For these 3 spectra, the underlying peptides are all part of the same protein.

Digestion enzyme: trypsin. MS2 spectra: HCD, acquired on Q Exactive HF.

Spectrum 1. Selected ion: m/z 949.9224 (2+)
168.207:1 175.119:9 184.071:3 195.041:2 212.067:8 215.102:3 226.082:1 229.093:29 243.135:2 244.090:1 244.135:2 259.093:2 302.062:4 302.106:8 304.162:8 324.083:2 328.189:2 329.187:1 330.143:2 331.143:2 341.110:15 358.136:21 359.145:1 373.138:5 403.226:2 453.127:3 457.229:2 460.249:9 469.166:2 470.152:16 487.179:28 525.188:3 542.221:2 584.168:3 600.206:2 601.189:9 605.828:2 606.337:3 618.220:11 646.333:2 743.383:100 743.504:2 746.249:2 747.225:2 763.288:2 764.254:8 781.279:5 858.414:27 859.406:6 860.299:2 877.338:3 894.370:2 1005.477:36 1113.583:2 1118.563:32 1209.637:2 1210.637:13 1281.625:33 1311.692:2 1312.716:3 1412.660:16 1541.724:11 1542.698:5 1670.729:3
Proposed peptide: NNEEMYLFDPWGVER (99%)
Peak labels:
175.119 y1
304.162 y2
403.226 y3
460.249 y4
646.333 y5
743.383 y6
858.414 y7
1005.477 y8
1118.563 y9
1281.625 y10
1412.660 y11
1541.724 y12
229.093 b2
358.136 b3
487.179 b4
618.220 b5
781.279 b6
894.370 b7
212.067 b2-NH3
341.110 b3-NH3
469.166 b4-H2O
470.152 b4-NH3
600.206 b5-H2O
601.189 b5-NH3
764.254 b6-NH3
877.338 b7-NH3
330.143 a3
259.093 int EE
373.138 int NEE

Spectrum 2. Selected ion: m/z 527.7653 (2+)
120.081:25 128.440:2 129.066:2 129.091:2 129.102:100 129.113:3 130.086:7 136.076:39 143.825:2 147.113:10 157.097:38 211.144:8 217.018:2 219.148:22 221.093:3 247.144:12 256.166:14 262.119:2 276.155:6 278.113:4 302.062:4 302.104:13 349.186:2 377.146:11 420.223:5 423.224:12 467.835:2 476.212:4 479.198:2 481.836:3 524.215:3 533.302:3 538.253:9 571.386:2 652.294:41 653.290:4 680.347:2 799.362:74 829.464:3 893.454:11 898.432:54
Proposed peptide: GVVFNDFEK (99%)
Peak labels:
147.113 y1
276.155 y2
423.224 y3
538.253 y4
652.294 y5
799.362 y6
898.432 y7
157.097 b2
256.166 b3
130.086 y1-NH3
129.102 a2
219.148 int VF-CO
247.144 int VF
262.119 int FN
377.146 int FND
476.212 int VFND
524.215 int FNDF
120.081 imm(F)

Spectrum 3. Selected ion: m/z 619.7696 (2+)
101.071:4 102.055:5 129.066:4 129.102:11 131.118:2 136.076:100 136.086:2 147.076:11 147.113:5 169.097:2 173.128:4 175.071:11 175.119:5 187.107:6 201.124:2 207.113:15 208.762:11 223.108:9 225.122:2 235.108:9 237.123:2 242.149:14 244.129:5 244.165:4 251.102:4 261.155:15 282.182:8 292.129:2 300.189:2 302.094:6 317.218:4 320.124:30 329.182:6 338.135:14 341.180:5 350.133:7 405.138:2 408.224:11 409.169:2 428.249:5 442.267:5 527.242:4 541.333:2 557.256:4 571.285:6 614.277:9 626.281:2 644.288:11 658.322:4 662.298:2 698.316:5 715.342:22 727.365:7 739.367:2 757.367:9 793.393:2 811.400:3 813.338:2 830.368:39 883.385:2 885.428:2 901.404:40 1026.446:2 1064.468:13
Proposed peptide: SSYADGSYFNK (99%)
Peak labels:
147.113 y1
261.155 y2
408.224 y3
571.285 y4
658.322 y5
715.342 y6
830.368 y7
901.404 y8
1064.468 y9
175.071 b2
338.135 b3
409.169 b4
129.102 y1-H2O
244.129 y2-NH3
698.316 y6-NH3
813.338 y7-NH3
320.124 b3-H2O
147.076 a2
207.113 int YA-CO
223.108 int SY-CO
235.108 int YA
251.102 int SY
350.133 int YAD
136.076 imm(Y)

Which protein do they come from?
Ribonucleoside-diphosphate reductase (BSQ49_02845, A0A3Q8CZF3, Liquorilactobacillus hordei).

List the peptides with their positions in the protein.
NNEEMYLFDPWGVER (298-312), GVVFNDFEK (513-521), SSYADGSYFNK (522-532).

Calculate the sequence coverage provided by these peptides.
The coverage comes to 35 of 723 residues, or 5%.